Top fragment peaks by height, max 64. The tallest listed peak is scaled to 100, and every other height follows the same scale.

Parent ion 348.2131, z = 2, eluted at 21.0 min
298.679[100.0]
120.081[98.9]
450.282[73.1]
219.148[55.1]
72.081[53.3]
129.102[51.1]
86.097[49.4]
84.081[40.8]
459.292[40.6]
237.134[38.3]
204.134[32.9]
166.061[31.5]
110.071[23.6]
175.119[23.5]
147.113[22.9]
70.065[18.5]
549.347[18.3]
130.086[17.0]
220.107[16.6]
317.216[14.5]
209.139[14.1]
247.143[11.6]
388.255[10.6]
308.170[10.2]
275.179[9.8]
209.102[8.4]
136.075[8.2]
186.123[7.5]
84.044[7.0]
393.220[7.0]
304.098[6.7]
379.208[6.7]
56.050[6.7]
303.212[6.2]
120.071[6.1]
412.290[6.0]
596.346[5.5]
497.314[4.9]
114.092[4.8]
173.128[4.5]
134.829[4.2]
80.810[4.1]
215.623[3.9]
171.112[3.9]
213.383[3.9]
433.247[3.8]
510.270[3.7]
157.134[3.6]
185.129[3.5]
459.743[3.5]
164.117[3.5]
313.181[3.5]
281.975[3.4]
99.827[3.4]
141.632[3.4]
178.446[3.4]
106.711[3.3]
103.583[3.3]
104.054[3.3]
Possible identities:
- VHAAIGK (prob. 99%)
Monoisotopic mass: 694.4126 Da
Precursor error: -1.4 ppm
Bonds covered: 6 of 6
Peptide ends: one end was not made by the enzyme
Residues whose order the peaks leave open: none
Fragment assignments:
298.679[100.0] y6++
120.081[98.9] n/a
450.282[73.1] n/a
219.148[55.1] n/a
72.081[53.3] V immonium
129.102[51.1] y1-H2O+
86.097[49.4] L/I immonium
84.081[40.8] K-NH3 immonium
459.292[40.6] y5+
237.134[38.3] b2+
204.134[32.9] y2+
166.061[31.5] n/a
110.071[23.6] H immonium
175.119[23.5] n/a
147.113[22.9] y1+
70.065[18.5] n/a
549.347[18.3] n/a
130.086[17.0] y1-NH3+
220.107[16.6] n/a
317.216[14.5] y3+
209.139[14.1] a2+
247.143[11.6] n/a
388.255[10.6] y4+
308.170[10.2] b3+
275.179[9.8] n/a
209.102[8.4] internal HA
136.075[8.2] n/a
186.123[7.5] y2-H2O+
84.044[7.0] n/a
393.220[7.0] n/a
304.098[6.7] n/a
379.208[6.7] b4+
56.050[6.7] n/a
303.212[6.2] n/a
120.071[6.1] n/a
412.290[6.0] n/a
596.346[5.5] y6+
497.314[4.9] n/a
114.092[4.8] n/a
173.128[4.5] n/a
134.829[4.2] n/a
80.810[4.1] n/a
215.623[3.9] n/a
171.112[3.9] internal IG
213.383[3.9] n/a
433.247[3.8] n/a
510.270[3.7] n/a
157.134[3.6] internal AI-CO
185.129[3.5] internal AI
459.743[3.5] n/a
164.117[3.5] n/a
313.181[3.5] n/a
281.975[3.4] n/a
99.827[3.4] n/a
141.632[3.4] n/a
178.446[3.4] n/a
106.711[3.3] n/a
103.583[3.3] n/a
104.054[3.3] n/a

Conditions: Organism(s): Maribacter sp. MAR_2009_72. Cells pelleted, bead-beating lysis, short SDS-PAGE run, in-gel trypsin digestion, C18 desalting; EASY-nLC 1200 with self-packed C18 column, 85 min gradient, Q Exactive HF data-dependent top 15 acquisition, label-free quantification. Proteins were digested with trypsin. The fragmentation method was HCD, and the measurements were made on Q Exactive HF.